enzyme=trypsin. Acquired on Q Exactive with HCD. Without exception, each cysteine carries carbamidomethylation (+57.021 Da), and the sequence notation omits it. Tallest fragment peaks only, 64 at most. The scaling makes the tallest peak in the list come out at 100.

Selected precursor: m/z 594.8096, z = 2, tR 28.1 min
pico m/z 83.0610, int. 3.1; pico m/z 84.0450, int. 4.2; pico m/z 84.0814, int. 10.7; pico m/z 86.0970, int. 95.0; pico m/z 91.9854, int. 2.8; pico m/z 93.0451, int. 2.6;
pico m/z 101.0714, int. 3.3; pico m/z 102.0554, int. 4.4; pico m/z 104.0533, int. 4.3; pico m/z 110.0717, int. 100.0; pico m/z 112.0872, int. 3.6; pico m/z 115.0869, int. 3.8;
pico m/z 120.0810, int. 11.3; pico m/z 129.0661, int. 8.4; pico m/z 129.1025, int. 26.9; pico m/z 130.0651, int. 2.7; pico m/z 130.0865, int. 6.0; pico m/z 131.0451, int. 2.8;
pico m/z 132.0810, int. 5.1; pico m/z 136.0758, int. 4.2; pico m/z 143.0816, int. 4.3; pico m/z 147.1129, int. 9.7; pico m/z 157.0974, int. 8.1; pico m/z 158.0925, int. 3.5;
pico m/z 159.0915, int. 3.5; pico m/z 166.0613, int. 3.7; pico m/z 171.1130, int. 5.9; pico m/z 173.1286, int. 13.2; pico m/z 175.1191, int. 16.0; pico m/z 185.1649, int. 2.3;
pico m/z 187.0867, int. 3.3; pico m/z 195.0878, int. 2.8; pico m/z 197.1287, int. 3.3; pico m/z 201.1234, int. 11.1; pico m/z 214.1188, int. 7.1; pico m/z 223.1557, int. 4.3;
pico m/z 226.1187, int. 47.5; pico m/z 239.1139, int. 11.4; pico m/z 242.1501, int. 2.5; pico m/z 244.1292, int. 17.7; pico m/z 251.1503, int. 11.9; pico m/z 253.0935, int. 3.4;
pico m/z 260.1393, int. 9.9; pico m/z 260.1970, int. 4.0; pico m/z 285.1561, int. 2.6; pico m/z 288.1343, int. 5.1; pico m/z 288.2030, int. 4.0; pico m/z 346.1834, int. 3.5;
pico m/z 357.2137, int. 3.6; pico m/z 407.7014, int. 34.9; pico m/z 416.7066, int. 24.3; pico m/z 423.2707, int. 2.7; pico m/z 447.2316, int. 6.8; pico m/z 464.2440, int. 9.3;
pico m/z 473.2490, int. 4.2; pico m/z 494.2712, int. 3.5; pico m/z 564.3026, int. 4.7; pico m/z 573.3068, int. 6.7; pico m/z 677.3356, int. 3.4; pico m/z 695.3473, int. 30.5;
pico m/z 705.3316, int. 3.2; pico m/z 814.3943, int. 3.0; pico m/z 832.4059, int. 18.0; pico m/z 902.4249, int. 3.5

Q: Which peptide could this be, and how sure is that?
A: (carb)-SLLHTFTGNR
ID confidence: very likely, 90%

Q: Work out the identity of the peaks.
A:
| m/z | ion |
|---|---|
| 175.1191 | y1 +R |
| 346.1834 | y3 +GN |
| 447.2316 | y4 +T |
| 695.3473 | y6 +TF |
| 832.4059 | y7 +H |
| 416.7066 | y7^2 |
| 473.2490 | y8^2 +L |
| 131.0451 | b1 +(carb)-S |
| 244.1292 | b2 +L |
| 357.2137 | b3 +L |
| 494.2712 | b4 +H |
| 158.0925 | y1-NH3 |
| 677.3356 | y6-H2O |
| 814.3943 | y7-H2O |
| 407.7014 | y7-H2O^2 |
| 464.2440 | y8-H2O^2 |
| 226.1187 | b2-H2O |
| 223.1557 | LH-CO internal |
| 239.1139 | HT internal |
| 251.1503 | LH internal |
| 86.0970 | imm. L/I |
| 110.0717 | imm. H |
| 112.0872 | imm. R-NH3 |
| 120.0810 | imm. F |